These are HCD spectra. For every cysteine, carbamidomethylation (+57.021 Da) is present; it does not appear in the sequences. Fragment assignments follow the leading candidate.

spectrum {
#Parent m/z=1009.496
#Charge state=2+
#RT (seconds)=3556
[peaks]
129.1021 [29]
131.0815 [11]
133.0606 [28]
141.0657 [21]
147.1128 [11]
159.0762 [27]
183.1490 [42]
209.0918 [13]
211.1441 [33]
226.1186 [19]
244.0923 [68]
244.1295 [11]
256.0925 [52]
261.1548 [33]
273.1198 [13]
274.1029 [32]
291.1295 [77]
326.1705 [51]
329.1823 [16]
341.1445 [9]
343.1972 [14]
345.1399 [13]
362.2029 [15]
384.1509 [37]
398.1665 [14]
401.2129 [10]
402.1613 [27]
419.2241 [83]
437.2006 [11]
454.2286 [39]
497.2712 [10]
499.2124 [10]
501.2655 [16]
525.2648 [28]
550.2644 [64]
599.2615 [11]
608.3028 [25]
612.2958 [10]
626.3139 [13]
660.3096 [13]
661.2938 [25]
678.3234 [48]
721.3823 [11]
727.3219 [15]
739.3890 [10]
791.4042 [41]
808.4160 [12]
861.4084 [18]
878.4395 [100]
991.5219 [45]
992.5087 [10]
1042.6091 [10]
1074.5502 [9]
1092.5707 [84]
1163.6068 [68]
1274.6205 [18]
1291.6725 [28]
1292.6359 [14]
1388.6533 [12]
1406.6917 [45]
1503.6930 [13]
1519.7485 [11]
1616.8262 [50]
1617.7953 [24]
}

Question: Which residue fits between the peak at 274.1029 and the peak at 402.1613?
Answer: The distance between the peaks is 128.0584, which fits the residue mass of glutamine (Q), 128.0586.

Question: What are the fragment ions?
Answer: 878.4395: y8+ | 1092.5707: y10+ | 419.2241: y4+ | 1163.6068: y11+ | 244.0923: internal DQ | 550.2644: y5+ | 256.0925: b3-H2O+ | 326.1705: internal PLD | 1616.8262: y15+ | 678.3234: y6+ | 1406.6917: y13+ | 991.5219: y9+ | 183.1490: internal PL-CO | 791.4042: y7+ | 454.2286: internal DQPL | 384.1509: b4-H2O+ | 261.1548: y2+ | 211.1441: internal PL | 274.1029: b3+ | 129.1021: y1-H2O+ | 525.2648: internal PLDQA | 1291.6725: y12+ | 402.1613: b4+ | 159.0762: b2+ | 661.2938: y6-NH3+ | 141.0657: b2-H2O+ | 226.1186: internal QP | 861.4084: y8-NH3+ | 329.1823: internal SLQ | 727.3219: b7+ | 362.2029: y3+ | 345.1399: internal TDQ | 273.1198: internal GTN | 626.3139: internal PLDQAT | 660.3096: y6-H2O+ | 147.1128: y1+ | 244.1295: y2-NH3+ | 131.0815: a2+ | 401.2129: y4-H2O+ | 499.2124: b5+ | 612.2958: b6+ | 341.1445: internal DQP | 1074.5502: y10-H2O+

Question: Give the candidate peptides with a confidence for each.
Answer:
1. GTDQPLDQATISLQMGTNK (confidence 99%)

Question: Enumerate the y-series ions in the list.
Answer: y1, y2, y3, y4, y5, y6, y7, y8, y9, y10, y11, y12, y13 and y15.